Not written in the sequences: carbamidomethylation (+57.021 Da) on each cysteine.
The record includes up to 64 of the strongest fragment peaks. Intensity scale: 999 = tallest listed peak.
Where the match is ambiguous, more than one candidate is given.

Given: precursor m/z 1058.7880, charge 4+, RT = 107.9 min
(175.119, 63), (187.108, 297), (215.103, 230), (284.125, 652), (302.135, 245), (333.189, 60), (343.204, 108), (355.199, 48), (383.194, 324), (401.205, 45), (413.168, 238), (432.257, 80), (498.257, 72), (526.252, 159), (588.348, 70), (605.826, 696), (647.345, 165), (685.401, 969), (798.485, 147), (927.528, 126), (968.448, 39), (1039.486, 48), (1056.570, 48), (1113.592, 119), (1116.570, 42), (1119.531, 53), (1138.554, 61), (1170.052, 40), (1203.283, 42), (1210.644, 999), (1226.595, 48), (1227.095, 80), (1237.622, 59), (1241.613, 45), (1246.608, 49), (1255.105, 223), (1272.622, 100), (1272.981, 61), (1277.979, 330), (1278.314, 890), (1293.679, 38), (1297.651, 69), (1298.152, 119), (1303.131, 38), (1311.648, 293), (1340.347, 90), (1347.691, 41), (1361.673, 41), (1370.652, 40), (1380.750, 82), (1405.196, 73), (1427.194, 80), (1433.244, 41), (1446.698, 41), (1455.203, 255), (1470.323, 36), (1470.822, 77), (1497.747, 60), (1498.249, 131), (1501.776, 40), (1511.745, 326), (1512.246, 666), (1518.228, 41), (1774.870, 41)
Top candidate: DVSVPELQEAYHAVVLSYGAEDHQTLGIPGEELPGVVSAR
Confidence: very high
Chemical formula: C187H291N49O63
Mass error: +3.7 ppm
Matched intensity: 79%
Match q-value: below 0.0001
From protein: NADPH:adrenodoxin oxidoreductase, mitochondrial (Fdxr, A0A8C2LAK7)
Location: 118-157
Labelled peaks:
(175.119, 63) [y1], (187.108, 297) [a2], (215.103, 230) [b2], (284.125, 652) [b3-H2O], (302.135, 245) [b3], (333.189, 60) [y3], (343.204, 108) [y7(2+)], (355.199, 48) [n/a], (383.194, 324) [b4-H2O], (401.205, 45) [b4], (413.168, 238) [internal PGEE], (432.257, 80) [y4], (498.257, 72) [b5], (526.252, 159) [internal PGEEL], (588.348, 70) [y6], (605.826, 696) [y12(2+)], (647.345, 165) [n/a], (685.401, 969) [y7], (798.485, 147) [y8], (927.528, 126) [y9], (968.448, 39) [n/a], (1039.486, 48) [n/a], (1056.570, 48) [y10], (1113.592, 119) [y11], (1116.570, 42) [y22(2+)], (1119.531, 53) [n/a], (1138.554, 61) [n/a], (1170.052, 40) [n/a], (1203.283, 42) [n/a], (1210.644, 999) [y12], (1226.595, 48) [n/a], (1227.095, 80) [n/a], (1237.622, 59) [n/a], (1241.613, 45) [y24(2+)], (1246.608, 49) [n/a], (1255.105, 223) [n/a], (1272.622, 100) [n/a], (1272.981, 61) [n/a], (1277.979, 330) [y36(3+)], (1278.314, 890) [y36(3+) M+1], (1293.679, 38) [n/a], (1297.651, 69) [n/a], (1298.152, 119) [y25(2+)], (1303.131, 38) [n/a], (1311.648, 293) [n/a], (1340.347, 90) [n/a], (1347.691, 41) [y26(2+)], (1361.673, 41) [n/a], (1370.652, 40) [n/a], (1380.750, 82) [y14], (1405.196, 73) [n/a], (1427.194, 80) [n/a], (1433.244, 41) [n/a], (1446.698, 41) [b27-NH3(2+)], (1455.203, 255) [b27(2+)], (1470.323, 36) [n/a], (1470.822, 77) [n/a], (1497.747, 60) [n/a], (1498.249, 131) [n/a], (1501.776, 40) [n/a], (1511.745, 326) [b28(2+)], (1512.246, 666) [b28(2+) M+1], (1518.228, 41) [n/a], (1774.870, 41) [n/a]

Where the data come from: The sample material stems from Cricetulus griseus. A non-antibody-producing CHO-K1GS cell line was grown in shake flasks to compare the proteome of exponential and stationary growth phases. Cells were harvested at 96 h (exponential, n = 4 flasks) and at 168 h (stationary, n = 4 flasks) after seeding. Experimental condition: strain: CHO-K1GS (non-antibody producing); material: cell pellet; medium: CD FortiCHO with 4 mM L-glutamine; treatment: cycloheximide before harvest; dose: 100 µg/ml for 5 min; time: 96 h (exponential phase). Peptides were produced with trypsin as the protease. Fragmentation: HCD; instrument: Orbitrap Eclipse.